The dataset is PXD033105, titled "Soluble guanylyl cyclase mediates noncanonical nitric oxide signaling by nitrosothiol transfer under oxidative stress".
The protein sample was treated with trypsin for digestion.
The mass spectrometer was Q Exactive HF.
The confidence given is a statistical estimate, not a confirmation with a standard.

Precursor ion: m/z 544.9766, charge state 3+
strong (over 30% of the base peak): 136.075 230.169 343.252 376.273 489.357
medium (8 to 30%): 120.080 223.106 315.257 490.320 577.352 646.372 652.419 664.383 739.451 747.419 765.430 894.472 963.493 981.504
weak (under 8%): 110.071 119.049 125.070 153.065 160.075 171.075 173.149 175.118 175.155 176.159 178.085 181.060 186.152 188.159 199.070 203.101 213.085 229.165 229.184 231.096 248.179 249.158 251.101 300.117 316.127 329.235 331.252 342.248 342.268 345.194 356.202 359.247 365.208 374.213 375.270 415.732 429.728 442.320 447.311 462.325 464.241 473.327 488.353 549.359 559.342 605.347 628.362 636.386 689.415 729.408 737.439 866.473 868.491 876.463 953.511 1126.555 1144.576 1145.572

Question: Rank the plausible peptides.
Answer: [+229.1629]-IFSSTESYLK[+229.1629], probability 99%

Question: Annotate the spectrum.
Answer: 120.080 imm. F, 136.075 imm. Y, 203.101 internal-TE-CO, 213.085 internal-TE-H2O, 223.106 internal-SY-CO, 230.169 intact tag, 231.096 internal-TE, 251.101 internal-SY, 315.257 a1, 343.252 b1, 359.247 y1-NH3, 376.273 y1, 462.325 a2, 489.357 y2, 490.320 b2, 549.359 a3, 559.342 b3-H2O, 577.352 b3, 636.386 a4, 646.372 b4-H2O, 652.419 y3, 664.383 b4, 737.439 a5, 739.451 y4, 747.419 b5-H2O, 765.430 b5, 866.473 a6, 868.491 y5, 876.463 b6-H2O, 894.472 b6, 953.511 a7, 963.493 b7-H2O, 981.504 b7, 1126.555 b8-H2O, 1144.576 b8

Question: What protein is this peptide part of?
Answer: Nuclear cap-binding protein subunit 1 (Ncbp1, Q56A27, Rattus norvegicus), residues 195 to 204.

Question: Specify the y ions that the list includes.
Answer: y1, y2, y3, y4 and y5.

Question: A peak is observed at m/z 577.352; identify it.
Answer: m/z 577.352 is due to b3, that is, the first 3 residues (IFS), charge 1+.